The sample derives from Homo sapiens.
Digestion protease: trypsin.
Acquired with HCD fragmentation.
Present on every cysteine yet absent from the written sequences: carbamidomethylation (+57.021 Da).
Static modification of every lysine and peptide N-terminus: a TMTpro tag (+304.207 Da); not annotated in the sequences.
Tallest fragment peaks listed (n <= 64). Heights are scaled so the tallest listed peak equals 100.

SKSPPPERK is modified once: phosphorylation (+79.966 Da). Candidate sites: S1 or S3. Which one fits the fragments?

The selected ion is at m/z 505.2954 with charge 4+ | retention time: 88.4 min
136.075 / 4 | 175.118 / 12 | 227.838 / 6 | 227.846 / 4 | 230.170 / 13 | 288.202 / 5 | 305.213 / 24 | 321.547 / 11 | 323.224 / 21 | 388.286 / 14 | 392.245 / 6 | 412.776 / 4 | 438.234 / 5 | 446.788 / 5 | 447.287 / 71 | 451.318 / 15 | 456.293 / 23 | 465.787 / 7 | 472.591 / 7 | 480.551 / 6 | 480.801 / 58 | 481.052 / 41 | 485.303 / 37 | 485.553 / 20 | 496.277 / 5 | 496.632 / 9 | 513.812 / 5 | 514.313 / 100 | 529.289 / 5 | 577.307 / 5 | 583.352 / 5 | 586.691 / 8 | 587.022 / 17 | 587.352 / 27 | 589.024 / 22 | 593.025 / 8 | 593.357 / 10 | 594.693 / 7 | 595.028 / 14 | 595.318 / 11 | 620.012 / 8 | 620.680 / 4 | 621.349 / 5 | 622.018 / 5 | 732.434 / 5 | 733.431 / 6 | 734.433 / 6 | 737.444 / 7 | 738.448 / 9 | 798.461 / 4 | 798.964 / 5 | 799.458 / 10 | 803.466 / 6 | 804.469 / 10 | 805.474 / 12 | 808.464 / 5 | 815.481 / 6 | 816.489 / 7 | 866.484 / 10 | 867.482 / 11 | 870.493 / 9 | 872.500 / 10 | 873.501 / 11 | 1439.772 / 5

Modification at S3 explains b1 at 392.245 and b2^2+ at 412.776; modification at S1 does not. Modified at S3: SKS(+79.97)PPPERK.

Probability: 99%
Fragment ions: intact tag (305.213); b1 (392.245); b2^2+ (412.776); b3-98^2+ (447.287); y1 (451.318); y5^2+ (465.787); p-98^4+ (480.801); p-98^4+ isotope (481.052); b3^2+ (496.277); y6^2+ (514.313); internal PPPER (577.307); y4-17 (816.489)